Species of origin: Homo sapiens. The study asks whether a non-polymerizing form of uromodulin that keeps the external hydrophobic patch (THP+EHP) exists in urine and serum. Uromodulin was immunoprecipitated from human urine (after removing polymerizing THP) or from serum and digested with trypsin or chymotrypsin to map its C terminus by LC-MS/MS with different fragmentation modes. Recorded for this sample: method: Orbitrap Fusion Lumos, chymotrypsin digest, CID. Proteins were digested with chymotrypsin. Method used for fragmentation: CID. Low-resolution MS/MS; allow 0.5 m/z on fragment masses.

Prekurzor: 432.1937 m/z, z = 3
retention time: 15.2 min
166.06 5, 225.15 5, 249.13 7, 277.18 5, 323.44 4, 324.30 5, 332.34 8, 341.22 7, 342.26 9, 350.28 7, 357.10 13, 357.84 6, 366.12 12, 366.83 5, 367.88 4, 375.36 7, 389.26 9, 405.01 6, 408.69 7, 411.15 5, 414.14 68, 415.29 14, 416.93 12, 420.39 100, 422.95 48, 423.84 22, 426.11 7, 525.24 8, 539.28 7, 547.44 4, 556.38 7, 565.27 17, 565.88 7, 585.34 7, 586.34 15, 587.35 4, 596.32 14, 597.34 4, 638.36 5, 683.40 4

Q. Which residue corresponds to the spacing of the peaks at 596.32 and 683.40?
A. Subtraction gives 87.08, which matches the residue mass of serine (S) (87.03).

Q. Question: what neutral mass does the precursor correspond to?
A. 1293.559 Da = 3 × (m/z − 1.00728).

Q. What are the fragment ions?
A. b12^2+ at 565.27 | y6 at 596.32 | y7^2+ at 342.26 | b5 at 525.24 | y5 at 539.28 | b7^2+ at 350.28 | y1 at 166.06 | y4 at 411.15 | y7 at 683.40 | y6 isotope at 597.34

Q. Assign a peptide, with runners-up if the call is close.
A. DQHGSSSGKTSGF (99%)

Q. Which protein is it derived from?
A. Filaggrin-2 (FLG2, Q5D862), residues 467 to 479.